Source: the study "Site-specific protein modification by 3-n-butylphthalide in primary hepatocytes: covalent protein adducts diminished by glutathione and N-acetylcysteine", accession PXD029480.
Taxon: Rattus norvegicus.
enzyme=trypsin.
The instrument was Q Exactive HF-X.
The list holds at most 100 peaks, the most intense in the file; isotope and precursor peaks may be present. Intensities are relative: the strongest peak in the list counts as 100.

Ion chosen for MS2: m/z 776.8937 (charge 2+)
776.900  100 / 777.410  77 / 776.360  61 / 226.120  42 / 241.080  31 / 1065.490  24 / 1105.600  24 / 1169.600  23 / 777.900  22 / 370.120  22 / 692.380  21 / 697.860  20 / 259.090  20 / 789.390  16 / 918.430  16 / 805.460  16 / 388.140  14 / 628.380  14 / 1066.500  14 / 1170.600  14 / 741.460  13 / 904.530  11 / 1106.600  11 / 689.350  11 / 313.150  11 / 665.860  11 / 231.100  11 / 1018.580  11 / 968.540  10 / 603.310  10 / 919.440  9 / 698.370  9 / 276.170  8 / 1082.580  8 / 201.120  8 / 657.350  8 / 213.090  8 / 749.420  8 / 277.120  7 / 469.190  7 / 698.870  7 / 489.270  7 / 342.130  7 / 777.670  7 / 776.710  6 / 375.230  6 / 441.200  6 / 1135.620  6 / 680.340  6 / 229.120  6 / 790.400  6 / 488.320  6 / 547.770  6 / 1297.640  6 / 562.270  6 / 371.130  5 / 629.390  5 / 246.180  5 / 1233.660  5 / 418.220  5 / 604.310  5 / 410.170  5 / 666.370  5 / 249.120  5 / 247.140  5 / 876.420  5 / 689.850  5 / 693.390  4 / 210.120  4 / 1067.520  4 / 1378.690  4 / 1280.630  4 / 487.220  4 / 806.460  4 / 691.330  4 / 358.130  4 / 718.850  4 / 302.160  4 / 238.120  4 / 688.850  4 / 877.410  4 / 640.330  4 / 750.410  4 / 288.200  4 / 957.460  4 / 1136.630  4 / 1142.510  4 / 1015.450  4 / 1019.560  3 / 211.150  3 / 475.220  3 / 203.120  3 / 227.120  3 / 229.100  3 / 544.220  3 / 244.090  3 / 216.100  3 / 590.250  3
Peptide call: GTPQSNYLGM(ox)LVTR, near certain
Mods: oxidation on M10
Monoisotopic mass: 1551.7715 Da
Share of listed intensity explained: 42%
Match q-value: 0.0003
Protein: Peroxisomal acyl-coenzyme A oxidase 2 (Acox2, P97562)
Specificity: one end was not made by the enzyme
Fragment matches:
776.900	precursor^2
1065.490	b10
1105.600	y10-64
1169.600	y10
692.380	y6
697.860	y12^2
918.430	b9
805.460	y7
628.380	y6-64
1066.500	b10 13C
1170.600	y10 13C
741.460	y7-64
904.530	y8-64
1106.600	y10-64 13C
689.350	y12-17^2
313.150	PQS internal
665.860	y12-64^2
968.540	y8
919.440	b9 13C
276.170	y2
1082.580	y9
375.230	y3
488.320	y4
1297.640	y11
1233.660	y11-64
689.850	y12-17^2 13C
1378.690	b13
1280.630	y11-17
806.460	y7 13C
238.120	b3-18
688.850	y12-18^2
640.330	y11-18^2